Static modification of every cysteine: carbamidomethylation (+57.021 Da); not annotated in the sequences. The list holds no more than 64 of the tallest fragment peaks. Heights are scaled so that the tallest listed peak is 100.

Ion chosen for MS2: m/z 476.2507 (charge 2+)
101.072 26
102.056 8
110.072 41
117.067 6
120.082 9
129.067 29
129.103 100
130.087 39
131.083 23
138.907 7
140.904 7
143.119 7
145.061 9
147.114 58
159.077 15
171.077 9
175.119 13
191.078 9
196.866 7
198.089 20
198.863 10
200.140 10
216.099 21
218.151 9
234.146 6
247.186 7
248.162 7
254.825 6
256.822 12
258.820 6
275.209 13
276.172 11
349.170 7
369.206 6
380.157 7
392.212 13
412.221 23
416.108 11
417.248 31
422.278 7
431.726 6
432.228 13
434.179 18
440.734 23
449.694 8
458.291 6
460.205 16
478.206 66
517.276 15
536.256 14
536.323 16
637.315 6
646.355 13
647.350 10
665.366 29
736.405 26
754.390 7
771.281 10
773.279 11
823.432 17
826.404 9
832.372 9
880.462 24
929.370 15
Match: AGSAENFKK
Confidence: confident, 99%
Precursor mass error: +4.9 ppm
Matched intensity: 48%
Backbone bonds with an ion: 8 of 8
From protein: Protein FMP52, mitochondrial (FMP52, Q5AP65)
Neutral mass: 950.487 Da
Interpreted peaks:
m/z 147.114: y1
m/z 275.209: y2
m/z 422.278: y3
m/z 536.323: y4
m/z 665.366: y5
m/z 736.405: y6
m/z 823.432: y7
m/z 412.221: y7++
m/z 880.462: y8
m/z 440.734: y8++
m/z 129.067: b2
m/z 216.099: b3
m/z 129.103: y1-H2O
m/z 130.087: y1-NH3
m/z 647.350: y5-H2O
m/z 431.726: y8-H2O++
m/z 198.089: b3-H2O
m/z 101.072: a2
m/z 102.056: imm E
m/z 120.082: imm F

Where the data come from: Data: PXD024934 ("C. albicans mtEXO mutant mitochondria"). Taxonomy: Candida albicans. enzyme=trypsin. Spectra were acquired by HCD fragmentation; the instrument was LTQ Orbitrap Elite.